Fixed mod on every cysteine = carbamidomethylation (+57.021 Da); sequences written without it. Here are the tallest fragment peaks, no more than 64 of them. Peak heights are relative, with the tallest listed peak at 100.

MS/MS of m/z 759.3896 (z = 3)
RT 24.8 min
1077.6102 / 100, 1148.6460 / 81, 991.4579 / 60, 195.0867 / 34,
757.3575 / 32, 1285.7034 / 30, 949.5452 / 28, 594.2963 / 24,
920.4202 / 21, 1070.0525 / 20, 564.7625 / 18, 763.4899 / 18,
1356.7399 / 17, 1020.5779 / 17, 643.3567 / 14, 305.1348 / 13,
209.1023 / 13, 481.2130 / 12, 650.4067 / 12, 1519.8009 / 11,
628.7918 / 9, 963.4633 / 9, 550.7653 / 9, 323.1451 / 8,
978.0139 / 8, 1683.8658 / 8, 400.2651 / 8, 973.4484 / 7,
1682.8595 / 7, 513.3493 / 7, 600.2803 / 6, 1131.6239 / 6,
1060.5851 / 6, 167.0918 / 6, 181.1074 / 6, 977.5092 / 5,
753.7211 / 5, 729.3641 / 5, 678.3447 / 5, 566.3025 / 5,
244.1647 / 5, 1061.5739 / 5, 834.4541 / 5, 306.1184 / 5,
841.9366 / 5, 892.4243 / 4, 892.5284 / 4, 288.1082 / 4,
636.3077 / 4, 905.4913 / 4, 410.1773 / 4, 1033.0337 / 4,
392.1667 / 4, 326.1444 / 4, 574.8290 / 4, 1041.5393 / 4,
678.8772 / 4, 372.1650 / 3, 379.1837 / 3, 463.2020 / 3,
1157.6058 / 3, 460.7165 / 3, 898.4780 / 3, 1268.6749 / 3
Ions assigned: y2 (244.1647), y3 (400.2651), y4 (513.3493), y5 (650.4067), y6 (763.4899), y7 (892.5284), y8 (949.5452), y9 (1020.5779), y10 (1077.6102), y11 (1148.6460), y11++ (574.8290), y12 (1285.7034), y12++ (643.3567), y13 (1356.7399), y13++ (678.8772), y14 (1519.8009), y15 (1682.8595), y15++ (841.9366), y16++ (898.4780), y18++ (977.5092), y19++ (1041.5393), y20++ (1070.0525), b2 (195.0867), b3 (323.1451), b4 (410.1773), b5 (481.2130), b6 (594.2963), b7 (757.3575), b7++ (379.1837), b8 (920.4202), b8++ (460.7165), b9 (991.4579), b10++ (564.7625), b11++ (600.2803), b12++ (628.7918), y10-NH3 (1060.5851), y11-NH3 (1131.6239), y12-NH3 (1268.6749), y19-NH3++ (1033.0337), b3-H2O (305.1348), b3-NH3 (306.1184), b4-H2O (392.1667), b5-H2O (463.2020), b9-H2O (973.4484), a2 (167.0918), a6 (566.3025), a7 (729.3641), a8 (892.4243), a9 (963.4633), precursor-NH3+++ (753.7211), internal AH-CO (181.1074), internal AH (209.1023), internal YAH (372.1650), y18++ 13C (978.0139), y15 13C (1683.8658)
Peptide matches:
- HGQSAIYYAHAGAGELHLRPK 99%
Modified residues: none | Calculated mass: 2275.1610 Da | Mass error: -6.2 ppm | Matched intensity: 95% | Backbone bonds with an ion: 19 of 20 | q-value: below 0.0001 | Organism: Flavobacterium johnsoniae | Neutral mass: 2275.147 Da | Order not fixed by the main ion series: P20-K21

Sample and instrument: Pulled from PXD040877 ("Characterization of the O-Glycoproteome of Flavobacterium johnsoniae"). The material is from Flavobacterium johnsoniae UW101. Conditions of this sample: strain: UW101; material: soluble fraction; extract: SDS-PAGE gel bands, trypsin digest. Digest: trypsin. Instrument = Orbitrap Fusion Lumos.